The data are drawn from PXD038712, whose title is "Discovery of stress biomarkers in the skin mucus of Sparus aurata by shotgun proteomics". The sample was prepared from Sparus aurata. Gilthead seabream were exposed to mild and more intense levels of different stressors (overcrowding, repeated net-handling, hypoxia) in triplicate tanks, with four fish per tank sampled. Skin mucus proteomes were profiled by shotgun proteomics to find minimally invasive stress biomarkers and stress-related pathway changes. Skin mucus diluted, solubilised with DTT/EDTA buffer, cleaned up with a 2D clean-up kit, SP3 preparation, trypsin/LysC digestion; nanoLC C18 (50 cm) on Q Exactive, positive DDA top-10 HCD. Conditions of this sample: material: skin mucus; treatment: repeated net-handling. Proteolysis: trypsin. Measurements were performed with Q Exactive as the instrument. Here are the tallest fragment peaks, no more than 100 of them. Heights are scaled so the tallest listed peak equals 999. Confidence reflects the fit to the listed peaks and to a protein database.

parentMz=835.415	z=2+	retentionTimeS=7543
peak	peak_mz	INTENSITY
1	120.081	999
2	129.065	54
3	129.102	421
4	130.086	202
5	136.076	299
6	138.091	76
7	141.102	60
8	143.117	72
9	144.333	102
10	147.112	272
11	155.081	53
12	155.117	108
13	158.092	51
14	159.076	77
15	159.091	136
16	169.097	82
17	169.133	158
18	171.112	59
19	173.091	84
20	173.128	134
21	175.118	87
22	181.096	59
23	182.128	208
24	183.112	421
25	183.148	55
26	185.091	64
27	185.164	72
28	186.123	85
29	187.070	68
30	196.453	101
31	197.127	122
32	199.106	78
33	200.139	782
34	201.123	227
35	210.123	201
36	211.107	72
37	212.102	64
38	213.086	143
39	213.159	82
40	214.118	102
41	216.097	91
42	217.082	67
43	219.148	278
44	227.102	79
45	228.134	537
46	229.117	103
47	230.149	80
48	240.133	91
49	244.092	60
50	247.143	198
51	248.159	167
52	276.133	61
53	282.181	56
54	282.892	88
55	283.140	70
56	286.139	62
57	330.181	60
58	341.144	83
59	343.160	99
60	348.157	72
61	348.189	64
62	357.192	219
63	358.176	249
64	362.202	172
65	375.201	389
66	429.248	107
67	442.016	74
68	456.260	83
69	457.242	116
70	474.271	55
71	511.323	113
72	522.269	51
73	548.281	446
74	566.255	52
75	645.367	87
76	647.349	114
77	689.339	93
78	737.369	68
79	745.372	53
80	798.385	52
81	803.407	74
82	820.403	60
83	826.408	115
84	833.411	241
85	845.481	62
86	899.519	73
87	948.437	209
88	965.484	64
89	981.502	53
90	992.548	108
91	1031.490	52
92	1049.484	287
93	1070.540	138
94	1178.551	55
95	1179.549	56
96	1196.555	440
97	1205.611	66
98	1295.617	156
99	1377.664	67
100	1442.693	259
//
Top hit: QVFVFTDGEVWNTK
Certainty: 99%
Runners-up: none close
Chemical formula: C78H112N18O23
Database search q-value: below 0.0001
Order not shown by the fragments: Q1-V2, G8-E9
Peak identities:
147.112: y1
248.159: y2
362.202: y3
548.281: y4
647.349: y5
833.411: y7
948.437: y8
1049.484: y9
1196.555: y10
1295.617: y11
1442.693: y12
228.134: b2
375.201: b3
474.271: b4
129.102: y1-18
130.086: y1-17
230.149: y2-18
1178.551: y10-18
210.123: b2-18
211.107: b2-17
357.192: b3-18
358.176: b3-17
456.260: b4-18
457.242: b4-17
200.139: a2
826.408: precursor-18^2+
159.076: int GE-28
187.070: int GE
201.123: int EV-28
216.097: int NT
217.082: int TD
219.148: int VF-28
229.117: int EV
247.143: int VF
286.139: int GEV
330.181: int VFT-18
348.189: int VFT
120.081: imm F
159.091: imm W
1179.549: y10-18 13C